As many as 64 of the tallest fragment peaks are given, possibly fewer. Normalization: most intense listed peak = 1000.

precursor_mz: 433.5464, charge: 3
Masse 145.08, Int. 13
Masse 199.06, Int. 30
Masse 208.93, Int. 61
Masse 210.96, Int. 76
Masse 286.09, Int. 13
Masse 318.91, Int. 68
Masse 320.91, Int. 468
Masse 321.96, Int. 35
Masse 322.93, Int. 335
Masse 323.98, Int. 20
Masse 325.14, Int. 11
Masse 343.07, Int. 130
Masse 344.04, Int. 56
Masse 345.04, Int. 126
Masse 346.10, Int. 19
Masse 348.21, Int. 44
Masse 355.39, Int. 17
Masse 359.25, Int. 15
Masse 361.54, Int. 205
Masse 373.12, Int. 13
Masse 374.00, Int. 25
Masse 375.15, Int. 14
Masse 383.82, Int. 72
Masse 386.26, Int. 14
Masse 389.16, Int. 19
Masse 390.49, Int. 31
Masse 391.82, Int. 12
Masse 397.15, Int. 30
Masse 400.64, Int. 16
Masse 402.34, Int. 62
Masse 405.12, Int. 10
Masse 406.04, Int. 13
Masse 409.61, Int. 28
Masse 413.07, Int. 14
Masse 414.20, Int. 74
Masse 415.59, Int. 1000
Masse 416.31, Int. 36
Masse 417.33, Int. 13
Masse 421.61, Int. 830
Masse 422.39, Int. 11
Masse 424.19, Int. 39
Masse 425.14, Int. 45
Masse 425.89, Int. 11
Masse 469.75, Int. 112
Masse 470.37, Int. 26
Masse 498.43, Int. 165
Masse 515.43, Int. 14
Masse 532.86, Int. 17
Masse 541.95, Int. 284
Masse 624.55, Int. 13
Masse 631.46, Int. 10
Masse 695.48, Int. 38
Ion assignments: 541.95 is y11++, 361.54 is y11+++, 498.43 is y10++, 343.07 is b4-H2O+, 469.75 is y9++, 414.20 is b5-H2O+, 383.82 is y7++, 348.21 is y6++, 695.48 is y6+, 199.06 is b2-H2O+
Possible peptides:
1. ESSGATAATM[+15.9949]TKK (prob. 99%)
Modified residues: oxidation on M10
Monoisotopic mass: 1297.6184 Da
Precursor error: -0.8 ppm
Intensity explained: 24%
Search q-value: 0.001
Order not fixed by the main ion series: E1-S2, A5-T6, A8-K13

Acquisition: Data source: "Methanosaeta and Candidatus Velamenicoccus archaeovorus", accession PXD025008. Sample conditions: run type: fraction series; organism: Methanosaeta and Candidatus Velamenicoccus archaeovorus (enrichment culture); material: cells; medium: methanogenic medium with limonene as carbon source; fraction: gel slice 10. Protease used: trypsin. Run on LTQ Orbitrap Velos, fragmented with CID. The fragment scans are low resolution (about ±0.5 m/z).